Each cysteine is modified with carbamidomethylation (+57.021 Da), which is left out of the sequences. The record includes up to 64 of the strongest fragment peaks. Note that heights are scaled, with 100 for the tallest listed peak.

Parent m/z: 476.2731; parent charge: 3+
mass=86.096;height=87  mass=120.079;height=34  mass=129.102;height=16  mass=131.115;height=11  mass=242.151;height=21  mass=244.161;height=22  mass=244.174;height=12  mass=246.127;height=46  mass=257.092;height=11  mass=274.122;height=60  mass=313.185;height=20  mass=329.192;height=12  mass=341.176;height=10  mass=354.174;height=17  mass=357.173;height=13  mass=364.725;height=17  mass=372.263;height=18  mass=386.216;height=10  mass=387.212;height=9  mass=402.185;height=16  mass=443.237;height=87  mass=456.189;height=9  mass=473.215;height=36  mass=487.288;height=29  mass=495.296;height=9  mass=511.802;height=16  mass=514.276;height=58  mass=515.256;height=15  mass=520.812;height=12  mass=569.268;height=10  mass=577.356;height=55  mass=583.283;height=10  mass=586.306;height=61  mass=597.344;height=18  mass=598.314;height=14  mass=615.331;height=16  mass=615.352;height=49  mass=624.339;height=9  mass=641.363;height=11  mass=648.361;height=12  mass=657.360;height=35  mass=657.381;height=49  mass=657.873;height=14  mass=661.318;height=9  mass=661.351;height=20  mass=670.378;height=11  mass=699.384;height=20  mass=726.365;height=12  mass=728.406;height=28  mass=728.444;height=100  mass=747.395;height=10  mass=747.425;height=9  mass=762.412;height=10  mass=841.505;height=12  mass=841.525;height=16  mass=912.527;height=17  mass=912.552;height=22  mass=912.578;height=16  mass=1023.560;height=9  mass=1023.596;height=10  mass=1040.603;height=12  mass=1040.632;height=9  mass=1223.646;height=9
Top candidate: ICIQAILQDKPK
Est. probability: 99%
Modifications: only the fixed ones
Elemental formula: C63H111N17O18S
Error: -2.7 ppm
Matched intensity: 59%
Bonds covered: 10 of 11
Neutral mass: 1425.797 Da
Order taken from the database: P11-K12
Assigned peaks:
mass=86.096;height=87[immonium L/I]  mass=120.079;height=34[?]  mass=129.102;height=16[y1-H2O]  mass=131.115;height=11[?]  mass=242.151;height=21[int IQ]  mass=244.161;height=22[y2]  mass=244.174;height=12[?]  mass=246.127;height=46[a2]  mass=257.092;height=11[?]  mass=274.122;height=60[b2]  mass=313.185;height=20[int IQA]  mass=329.192;height=12[?]  mass=341.176;height=10[?]  mass=354.174;height=17[?]  mass=357.173;height=13[?]  mass=364.725;height=17[y6^2]  mass=372.263;height=18[y3]  mass=386.216;height=10[?]  mass=387.212;height=9[b3]  mass=402.185;height=16[?]  mass=443.237;height=87[?]  mass=456.189;height=9[?]  mass=473.215;height=36[int CIQA]  mass=487.288;height=29[y4]  mass=495.296;height=9[?]  mass=511.802;height=16[y9-H2O^2]  mass=514.276;height=58[?]  mass=515.256;height=15[b4]  mass=520.812;height=12[y9^2]  mass=569.268;height=10[b5-NH3]  mass=577.356;height=55[y10^2]  mass=583.283;height=10[?]  mass=586.306;height=61[b5]  mass=597.344;height=18[y5-H2O]  mass=598.314;height=14[y5-NH3]  mass=615.331;height=16[?]  mass=615.352;height=49[y5]  mass=624.339;height=9[?]  mass=641.363;height=11[?]  mass=648.361;height=12[y11-H2O^2]  mass=657.360;height=35[y11^2]  mass=657.381;height=49[?]  mass=657.873;height=14[?]  mass=661.318;height=9[?]  mass=661.351;height=20[?]  mass=670.378;height=11[?]  mass=699.384;height=20[b6]  mass=726.365;height=12[?]  mass=728.406;height=28[?]  mass=728.444;height=100[y6]  mass=747.395;height=10[?]  mass=747.425;height=9[?]  mass=762.412;height=10[?]  mass=841.505;height=12[y7]  mass=841.525;height=16[?]  mass=912.527;height=17[?]  mass=912.552;height=22[y8]  mass=912.578;height=16[?]  mass=1023.560;height=9[?]  mass=1023.596;height=10[y9-NH3]  mass=1040.603;height=12[y9]  mass=1040.632;height=9[?]  mass=1223.646;height=9[?]

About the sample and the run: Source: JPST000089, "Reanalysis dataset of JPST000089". The sample analysed here came from Homo sapiens. Recorded for this sample: strain: TIG-120; material: dermal fibroblast cells. The protease here was trypsin. The instrument in this experiment was TripleTOF 5600.